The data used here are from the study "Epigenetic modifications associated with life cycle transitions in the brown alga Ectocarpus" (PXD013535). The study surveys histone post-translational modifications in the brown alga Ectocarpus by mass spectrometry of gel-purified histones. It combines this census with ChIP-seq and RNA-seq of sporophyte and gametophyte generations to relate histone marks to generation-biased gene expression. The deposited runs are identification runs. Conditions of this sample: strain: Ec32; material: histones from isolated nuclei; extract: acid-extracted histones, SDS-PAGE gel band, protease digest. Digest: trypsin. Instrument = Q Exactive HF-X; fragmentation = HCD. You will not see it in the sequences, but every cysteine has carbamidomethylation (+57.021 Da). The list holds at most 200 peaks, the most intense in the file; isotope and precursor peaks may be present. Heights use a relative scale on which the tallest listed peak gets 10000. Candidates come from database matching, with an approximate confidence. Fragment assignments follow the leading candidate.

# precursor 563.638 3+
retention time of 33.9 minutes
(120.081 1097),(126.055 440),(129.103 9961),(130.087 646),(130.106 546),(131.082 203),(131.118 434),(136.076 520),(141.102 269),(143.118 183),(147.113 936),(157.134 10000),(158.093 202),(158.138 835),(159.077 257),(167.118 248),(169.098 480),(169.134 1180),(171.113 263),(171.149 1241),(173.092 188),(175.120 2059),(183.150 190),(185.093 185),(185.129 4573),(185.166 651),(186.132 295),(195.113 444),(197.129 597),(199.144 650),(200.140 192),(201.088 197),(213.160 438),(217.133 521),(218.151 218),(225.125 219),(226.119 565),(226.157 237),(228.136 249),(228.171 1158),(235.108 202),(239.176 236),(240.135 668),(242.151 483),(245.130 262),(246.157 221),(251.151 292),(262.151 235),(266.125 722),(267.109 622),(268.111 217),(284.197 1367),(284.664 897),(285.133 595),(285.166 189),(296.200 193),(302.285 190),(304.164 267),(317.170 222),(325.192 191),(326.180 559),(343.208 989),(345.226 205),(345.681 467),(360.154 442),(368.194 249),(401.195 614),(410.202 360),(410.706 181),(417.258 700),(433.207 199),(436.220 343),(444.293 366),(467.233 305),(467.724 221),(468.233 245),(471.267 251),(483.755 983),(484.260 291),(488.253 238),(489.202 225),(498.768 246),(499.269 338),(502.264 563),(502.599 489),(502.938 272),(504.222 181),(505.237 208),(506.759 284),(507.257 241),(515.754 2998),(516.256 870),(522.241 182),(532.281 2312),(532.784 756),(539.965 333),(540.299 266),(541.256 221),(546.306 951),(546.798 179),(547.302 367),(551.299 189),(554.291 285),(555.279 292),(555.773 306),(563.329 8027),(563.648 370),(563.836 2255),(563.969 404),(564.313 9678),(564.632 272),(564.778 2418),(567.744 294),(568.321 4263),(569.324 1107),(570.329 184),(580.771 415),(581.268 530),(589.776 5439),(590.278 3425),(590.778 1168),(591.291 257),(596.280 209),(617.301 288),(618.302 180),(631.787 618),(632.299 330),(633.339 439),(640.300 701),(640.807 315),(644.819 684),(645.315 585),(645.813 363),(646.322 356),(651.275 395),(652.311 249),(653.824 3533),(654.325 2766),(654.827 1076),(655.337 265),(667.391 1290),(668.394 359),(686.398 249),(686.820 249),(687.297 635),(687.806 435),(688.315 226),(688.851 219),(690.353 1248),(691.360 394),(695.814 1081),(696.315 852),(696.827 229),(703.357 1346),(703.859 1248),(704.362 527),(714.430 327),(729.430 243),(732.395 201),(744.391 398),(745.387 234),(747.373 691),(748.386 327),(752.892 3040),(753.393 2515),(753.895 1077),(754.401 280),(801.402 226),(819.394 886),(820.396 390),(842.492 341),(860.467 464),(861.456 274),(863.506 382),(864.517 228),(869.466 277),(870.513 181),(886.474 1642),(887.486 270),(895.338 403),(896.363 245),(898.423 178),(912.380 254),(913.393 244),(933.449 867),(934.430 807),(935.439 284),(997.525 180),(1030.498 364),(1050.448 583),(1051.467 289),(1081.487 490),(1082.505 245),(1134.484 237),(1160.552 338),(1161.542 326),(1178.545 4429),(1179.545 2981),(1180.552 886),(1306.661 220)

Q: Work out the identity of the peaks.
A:
a2: 157.13
y1-18: 129.10
y10^2: 589.78
b2: 185.13
y10: 1178.55
y11^2: 653.82
y10^2 M+1: 590.28
y13^2: 752.89
y10 M+1: 1179.55
y11^2 M+1: 654.33
y13^2 M+1: 753.39
b3: 284.20
y12^2: 703.36
y6: 690.35
y12^2 M+1: 703.86
int(VV-28): 171.15
y10^2 M+2: 590.78
int(VK): 228.17
immonium F: 120.08
y13^2 M+2: 753.90
y11^2 M+2: 654.83
y4: 546.31
y1: 147.11
y7: 819.39
y10 M+2: 1180.55
a2 M+1: 158.14
y8: 934.43
y3: 417.26
y11-18^2: 644.82
int(IV-28): 185.17
int(VV): 199.14
y1-17: 130.09
y7-18^2: 401.20
y11-18^2 M+1: 645.32
y13^3: 502.26
y1-18 M+1: 130.11
y10-17^2: 581.27
y12^2 M+2: 704.36
int(PF-28): 217.13
y9: 1081.49
y13^3 M+1: 502.60
y6^2: 345.68
int(PFD): 360.15
int(IV): 213.16
y10-18^2: 580.77
y6 M+1: 691.36
y7 M+1: 820.40
y11-18^2 M+2: 645.81
y7^2: 410.20
b2 M+1: 186.13
y8 M+1: 935.44
y13^2 M+3: 754.40
y13^3 M+2: 502.94
int(PF): 245.13
b2-18: 167.12
int(KPFD): 488.25
int(KP): 226.16
int(PFDE): 489.20
y5^2: 317.17
b6-17^2: 296.20
b8: 870.51
y7^2 M+1: 410.71

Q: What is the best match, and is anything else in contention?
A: AIVVKPFDEGSENRK
Confidence in the match: secure